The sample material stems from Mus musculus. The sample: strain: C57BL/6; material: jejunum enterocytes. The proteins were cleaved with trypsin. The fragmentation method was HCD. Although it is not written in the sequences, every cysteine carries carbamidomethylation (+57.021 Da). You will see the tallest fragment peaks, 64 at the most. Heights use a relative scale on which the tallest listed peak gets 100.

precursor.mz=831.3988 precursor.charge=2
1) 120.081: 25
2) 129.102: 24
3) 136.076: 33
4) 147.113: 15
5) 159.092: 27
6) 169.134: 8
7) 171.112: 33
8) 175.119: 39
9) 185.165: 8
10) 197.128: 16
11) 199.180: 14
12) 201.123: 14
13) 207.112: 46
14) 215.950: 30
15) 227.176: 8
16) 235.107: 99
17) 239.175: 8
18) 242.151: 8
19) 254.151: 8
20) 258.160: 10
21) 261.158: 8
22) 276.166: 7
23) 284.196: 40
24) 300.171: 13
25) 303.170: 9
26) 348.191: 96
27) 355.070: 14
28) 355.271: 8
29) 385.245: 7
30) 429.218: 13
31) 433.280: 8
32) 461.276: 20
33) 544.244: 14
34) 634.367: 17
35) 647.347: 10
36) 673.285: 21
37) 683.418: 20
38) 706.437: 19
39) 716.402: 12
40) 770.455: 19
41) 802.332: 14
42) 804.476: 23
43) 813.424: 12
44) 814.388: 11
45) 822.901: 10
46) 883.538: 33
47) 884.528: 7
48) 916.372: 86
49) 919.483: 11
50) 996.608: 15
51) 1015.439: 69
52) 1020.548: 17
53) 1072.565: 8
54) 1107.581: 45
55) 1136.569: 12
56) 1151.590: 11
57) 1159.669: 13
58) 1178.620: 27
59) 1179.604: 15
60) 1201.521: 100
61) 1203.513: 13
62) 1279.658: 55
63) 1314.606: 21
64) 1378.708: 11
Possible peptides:
  SFLIWVNEEDH[Oxidation]TR | strong
Modifications: oxidation on H11
Monoisotopic mass: 1660.7845 Da
Explained intensity: 52%
Bonds covered: 11 of 12
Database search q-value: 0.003
Protein match: Creatine kinase U-type, mitochondrial (Ckmt1, P30275)
Position in protein: 258-270
Measured neutral mass: 1660.783 Da
Stretches of unproven order: S1-F2
Labelled peaks: 120.08 is Imm-F | 159.09 is Imm-W | 175.12 is y1 | 199.18 is int. LI-CO | 207.11 is a2 | 227.18 is int. LI | 235.11 is b2 | 258.16 is y2-H2O | 261.16 is int. FL | 276.17 is y2 | 300.17 is int. IW | 348.19 is b3 | 429.22 is y3 | 433.28 is a4 | 461.28 is b4 | 544.24 is y4 | 647.35 is b5 | 673.29 is y5 | 802.33 is y6 | 916.37 is y7 | 1015.44 is y8 | 1201.52 is y9 | 1314.61 is y10